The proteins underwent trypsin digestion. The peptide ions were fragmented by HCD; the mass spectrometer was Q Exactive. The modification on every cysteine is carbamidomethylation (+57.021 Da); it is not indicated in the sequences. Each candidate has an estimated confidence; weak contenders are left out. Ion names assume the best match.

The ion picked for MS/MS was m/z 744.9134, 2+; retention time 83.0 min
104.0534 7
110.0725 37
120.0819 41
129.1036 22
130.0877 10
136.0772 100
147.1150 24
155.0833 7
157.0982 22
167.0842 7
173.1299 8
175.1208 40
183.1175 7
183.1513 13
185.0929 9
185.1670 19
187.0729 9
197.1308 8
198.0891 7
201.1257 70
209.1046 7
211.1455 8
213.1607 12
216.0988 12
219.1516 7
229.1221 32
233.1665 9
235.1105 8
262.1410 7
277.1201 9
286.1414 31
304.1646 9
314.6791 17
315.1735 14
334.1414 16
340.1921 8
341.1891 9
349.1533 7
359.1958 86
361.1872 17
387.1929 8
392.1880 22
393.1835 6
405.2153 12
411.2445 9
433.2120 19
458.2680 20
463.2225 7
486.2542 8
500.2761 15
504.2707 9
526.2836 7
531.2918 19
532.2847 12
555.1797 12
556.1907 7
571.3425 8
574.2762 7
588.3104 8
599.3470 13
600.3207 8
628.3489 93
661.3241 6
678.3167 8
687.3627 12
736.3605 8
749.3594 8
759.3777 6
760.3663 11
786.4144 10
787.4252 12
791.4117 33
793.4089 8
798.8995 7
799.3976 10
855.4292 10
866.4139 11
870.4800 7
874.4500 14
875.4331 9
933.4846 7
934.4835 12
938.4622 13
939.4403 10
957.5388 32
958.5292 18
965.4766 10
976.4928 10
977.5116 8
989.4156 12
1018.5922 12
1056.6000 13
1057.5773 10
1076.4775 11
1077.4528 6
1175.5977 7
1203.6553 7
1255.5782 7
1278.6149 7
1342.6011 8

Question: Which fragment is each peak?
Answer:
120.08	Imm-F
129.10	a2
130.09	y1-NH3
147.12	y1
157.10	b2
262.14	y2
286.14	b3
334.14	int GEF
341.19	y3-H2O
359.20	y3
387.19	int SDAL
405.22	a4
433.21	b4
458.27	y4
463.22	int EFVS
532.28	b5
571.34	y5
870.48	y8
957.54	y9
1056.60	y10
1203.66	y11

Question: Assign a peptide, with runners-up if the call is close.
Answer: VGEFVSDALLVPDK (99%)

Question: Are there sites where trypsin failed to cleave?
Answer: No site was missed.